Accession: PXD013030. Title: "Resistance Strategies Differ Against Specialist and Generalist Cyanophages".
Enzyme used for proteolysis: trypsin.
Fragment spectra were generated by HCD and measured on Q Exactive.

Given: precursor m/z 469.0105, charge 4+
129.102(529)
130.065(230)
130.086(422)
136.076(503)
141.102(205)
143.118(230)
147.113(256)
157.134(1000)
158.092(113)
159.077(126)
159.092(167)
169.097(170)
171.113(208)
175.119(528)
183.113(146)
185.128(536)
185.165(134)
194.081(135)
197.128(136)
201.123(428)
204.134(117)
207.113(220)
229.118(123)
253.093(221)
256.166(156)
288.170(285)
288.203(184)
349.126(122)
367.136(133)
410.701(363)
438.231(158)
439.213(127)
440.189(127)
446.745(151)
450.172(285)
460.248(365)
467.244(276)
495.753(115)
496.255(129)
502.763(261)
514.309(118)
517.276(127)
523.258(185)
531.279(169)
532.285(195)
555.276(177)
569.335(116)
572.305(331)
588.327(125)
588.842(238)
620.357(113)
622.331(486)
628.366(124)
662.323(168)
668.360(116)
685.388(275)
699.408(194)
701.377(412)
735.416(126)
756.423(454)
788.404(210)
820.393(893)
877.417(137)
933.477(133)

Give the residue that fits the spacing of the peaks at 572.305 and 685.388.
The residue mass of leucine or isoleucine (L/I) is 113.084, which matches the gap of 113.083.

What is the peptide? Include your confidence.
[+57.0215]-TKVDALAIAIGTSHGAYK - 85%

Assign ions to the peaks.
{"y1-H2O": 129.10, "y1-NH3": 130.09, "Y immonium": 136.08, "y1": 147.11, "b1": 159.08, "int. ALA": 256.17, "y8 2+": 410.70, "y4": 438.23, "y9 2+": 467.24, "y10 2+": 502.76, "b5-NH3": 555.28, "b5": 572.31, "y6": 662.32, "b6-NH3": 668.36, "b6": 685.39, "b7": 756.42, "y8": 820.39, "y9": 933.48}